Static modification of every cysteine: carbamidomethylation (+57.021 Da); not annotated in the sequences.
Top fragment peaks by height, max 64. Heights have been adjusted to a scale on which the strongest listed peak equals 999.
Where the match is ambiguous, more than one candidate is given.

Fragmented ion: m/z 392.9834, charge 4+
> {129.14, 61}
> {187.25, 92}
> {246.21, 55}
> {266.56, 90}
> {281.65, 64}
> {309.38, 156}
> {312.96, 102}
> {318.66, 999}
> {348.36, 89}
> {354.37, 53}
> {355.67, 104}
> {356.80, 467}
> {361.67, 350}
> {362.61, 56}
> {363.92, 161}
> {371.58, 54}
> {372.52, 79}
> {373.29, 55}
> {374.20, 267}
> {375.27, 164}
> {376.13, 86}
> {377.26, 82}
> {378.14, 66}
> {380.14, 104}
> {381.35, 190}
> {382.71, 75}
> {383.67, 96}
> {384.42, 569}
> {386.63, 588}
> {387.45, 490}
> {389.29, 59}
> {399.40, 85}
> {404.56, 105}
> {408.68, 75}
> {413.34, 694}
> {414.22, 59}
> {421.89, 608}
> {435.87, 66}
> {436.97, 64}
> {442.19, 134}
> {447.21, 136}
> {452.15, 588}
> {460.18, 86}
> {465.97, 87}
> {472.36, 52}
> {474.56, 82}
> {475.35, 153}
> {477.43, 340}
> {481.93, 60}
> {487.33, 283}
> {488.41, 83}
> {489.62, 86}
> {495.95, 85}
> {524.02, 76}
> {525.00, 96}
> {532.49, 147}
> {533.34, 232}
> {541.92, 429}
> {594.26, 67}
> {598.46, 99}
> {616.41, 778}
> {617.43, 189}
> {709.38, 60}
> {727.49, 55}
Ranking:
- KRVEAQLQELQVK: 99%
Modified residues: none | Elemental formula: C68H121N21O21 | Precursor error: -0.1 ppm | Share of listed intensity explained: 48% | Backbone bonds with an ion: 7 of 12 | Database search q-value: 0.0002 | Protein match: Myosin-9 (MYH9, F6X485) | Position in protein: 1269-1281
Identified fragments:
> {129.14, 61} y1-H2O
> {187.25, 92} ?
> {246.21, 55} y2
> {266.56, 90} ?
> {281.65, 64} ?
> {309.38, 156} ?
> {312.96, 102} ?
> {318.66, 999} b8(3+)
> {348.36, 89} ?
> {354.37, 53} ?
> {355.67, 104} ?
> {356.80, 467} b6(2+)
> {361.67, 350} b9(3+)
> {362.61, 56} ?
> {363.92, 161} ?
> {371.58, 54} ?
> {372.52, 79} ?
> {373.29, 55} ?
> {374.20, 267} y3
> {375.27, 164} ?
> {376.13, 86} ?
> {377.26, 82} ?
> {378.14, 66} ?
> {380.14, 104} ?
> {381.35, 190} ?
> {382.71, 75} ?
> {383.67, 96} ?
> {384.42, 569} b3
> {386.63, 588} ?
> {387.45, 490} ?
> {389.29, 59} ?
> {399.40, 85} ?
> {404.56, 105} ?
> {408.68, 75} ?
> {413.34, 694} b7(2+)
> {414.22, 59} ?
> {421.89, 608} ?
> {435.87, 66} ?
> {436.97, 64} ?
> {442.19, 134} b11(3+)
> {447.21, 136} ?
> {452.15, 588} ?
> {460.18, 86} ?
> {465.97, 87} ?
> {472.36, 52} ?
> {474.56, 82} ?
> {475.35, 153} ?
> {477.43, 340} b8(2+)
> {481.93, 60} ?
> {487.33, 283} y4
> {488.41, 83} y4 iso1
> {489.62, 86} ?
> {495.95, 85} ?
> {524.02, 76} ?
> {525.00, 96} ?
> {532.49, 147} ?
> {533.34, 232} ?
> {541.92, 429} b9(2+)
> {594.26, 67} ?
> {598.46, 99} b10(2+) or y5-H2O
> {616.41, 778} y5
> {617.43, 189} y5 iso1
> {709.38, 60} ?
> {727.49, 55} ?

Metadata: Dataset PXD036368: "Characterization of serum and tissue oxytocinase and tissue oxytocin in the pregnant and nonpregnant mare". Sample from Equus caballus. The proteins underwent trypsin digestion. Instrument = Orbitrap Fusion. MS2 resolution: low (0.5 m/z tolerance).